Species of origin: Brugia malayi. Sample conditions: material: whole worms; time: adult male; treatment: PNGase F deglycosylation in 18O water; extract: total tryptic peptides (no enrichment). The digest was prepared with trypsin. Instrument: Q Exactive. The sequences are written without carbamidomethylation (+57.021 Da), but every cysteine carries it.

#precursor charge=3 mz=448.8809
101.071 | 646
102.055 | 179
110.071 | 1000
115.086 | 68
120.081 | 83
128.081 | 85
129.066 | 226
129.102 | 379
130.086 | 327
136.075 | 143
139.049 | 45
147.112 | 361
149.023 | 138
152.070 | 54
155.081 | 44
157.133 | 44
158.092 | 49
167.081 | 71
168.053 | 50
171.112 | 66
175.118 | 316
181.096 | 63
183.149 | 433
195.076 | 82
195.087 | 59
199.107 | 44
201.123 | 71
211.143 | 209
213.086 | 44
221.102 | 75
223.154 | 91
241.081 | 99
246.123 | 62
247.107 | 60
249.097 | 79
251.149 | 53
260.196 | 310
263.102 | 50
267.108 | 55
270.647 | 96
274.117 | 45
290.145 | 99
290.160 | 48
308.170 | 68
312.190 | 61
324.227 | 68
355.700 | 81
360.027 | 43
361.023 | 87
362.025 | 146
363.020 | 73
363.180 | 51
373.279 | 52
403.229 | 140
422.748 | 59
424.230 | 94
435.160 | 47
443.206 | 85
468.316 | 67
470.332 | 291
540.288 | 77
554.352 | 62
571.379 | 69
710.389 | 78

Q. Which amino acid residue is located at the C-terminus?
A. R = arginine.

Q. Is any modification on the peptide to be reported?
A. Yes, report cyclisation to pyroglutamate on the N-terminus.

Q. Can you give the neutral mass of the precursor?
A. The calculation (m/z − 1.00728) × 3 returns 1343.621 Da.

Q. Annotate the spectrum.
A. y1 +R = 175.118, y2 +D = 290.145, y3 +I = 403.229, y4 +H = 540.288, y4²⁺ = 270.647, y6 +GL = 710.389, y6²⁺ = 355.700, y7²⁺ +H = 424.230, b2 +[Gln->pyro-Glu]-QE = 241.081, y1-NH3 = 158.092, a2 = 213.086, precursor-NH3³⁺ = 443.206, HGL internal = 308.170, Imm-Q = 101.071, Imm-E = 102.055, Imm-H = 110.071

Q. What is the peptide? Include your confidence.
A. [Gln->pyro-Glu]-QEQEHGLHIDR
Chance of being right: 99%

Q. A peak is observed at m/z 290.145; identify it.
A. m/z 290.145 is identified as y2, representing the last 2 residues (DR), charge 1+.

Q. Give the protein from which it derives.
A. Myosin heavy chain B (MHC B), putative (Bm3307, A0A4E9FJB5), residues 1785 to 1795 (other genes whose proteins hold it: 2).